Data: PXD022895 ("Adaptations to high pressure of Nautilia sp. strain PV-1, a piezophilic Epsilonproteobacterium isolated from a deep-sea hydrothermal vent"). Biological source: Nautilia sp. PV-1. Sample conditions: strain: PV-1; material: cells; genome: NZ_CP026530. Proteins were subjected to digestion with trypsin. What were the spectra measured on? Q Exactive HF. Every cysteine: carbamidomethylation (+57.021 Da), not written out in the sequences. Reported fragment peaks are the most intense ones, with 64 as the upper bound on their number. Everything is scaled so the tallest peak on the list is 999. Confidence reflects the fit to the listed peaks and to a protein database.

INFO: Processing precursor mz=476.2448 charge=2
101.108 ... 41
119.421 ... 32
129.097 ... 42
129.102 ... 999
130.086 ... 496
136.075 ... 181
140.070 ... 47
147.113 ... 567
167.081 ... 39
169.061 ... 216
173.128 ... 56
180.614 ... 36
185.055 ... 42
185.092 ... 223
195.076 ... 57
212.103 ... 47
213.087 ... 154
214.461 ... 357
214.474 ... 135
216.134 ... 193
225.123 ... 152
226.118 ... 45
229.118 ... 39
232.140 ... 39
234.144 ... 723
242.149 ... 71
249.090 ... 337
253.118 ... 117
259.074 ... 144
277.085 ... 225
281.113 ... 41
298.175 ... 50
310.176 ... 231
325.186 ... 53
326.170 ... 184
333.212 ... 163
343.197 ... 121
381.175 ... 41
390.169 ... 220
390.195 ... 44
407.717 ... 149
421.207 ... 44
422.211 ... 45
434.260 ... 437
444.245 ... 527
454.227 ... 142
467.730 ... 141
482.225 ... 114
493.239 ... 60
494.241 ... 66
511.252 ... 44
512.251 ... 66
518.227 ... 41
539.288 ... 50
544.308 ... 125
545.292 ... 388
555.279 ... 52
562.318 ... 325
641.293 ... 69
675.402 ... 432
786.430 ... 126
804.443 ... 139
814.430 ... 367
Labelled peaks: y1+ 147.113, y2+ 234.144, y3+ 333.212, y4+ 434.260, y5+ 562.318, y6+ 675.402, y7+ 804.443, b2+ 277.085, b3+ 390.169, b4+ 518.227, y1-H2O+ 129.102, y1-NH3+ 130.086, y2-H2O+ 216.134, y5-H2O+ 544.308, y5-NH3+ 545.292, y7-H2O+ 786.430, b2-CH4SO+ 213.087, b2-H2O+ 259.074, b3-CH4SO+ 326.170, b4-CH4SO+ 454.227, b5-CH4SO+ 555.279, a2+ 249.090, precursor-CH4SO++ 444.245, precursor-NH3++ 467.730, int. LQ 242.149, int. LQT-H2O 325.186, int. LQT 343.197, K immonium 101.108
Candidate sequences: {"M(ox)ELQTVSK": "99%"}
Formula: C39H70N10O15S
Calculated monoisotopic mass: 950.4743 Da
Share of listed intensity explained: 69%
Bond coverage: 7 of 7
Source protein: Phosphate transporter (NAMH_0312, B9L7X7)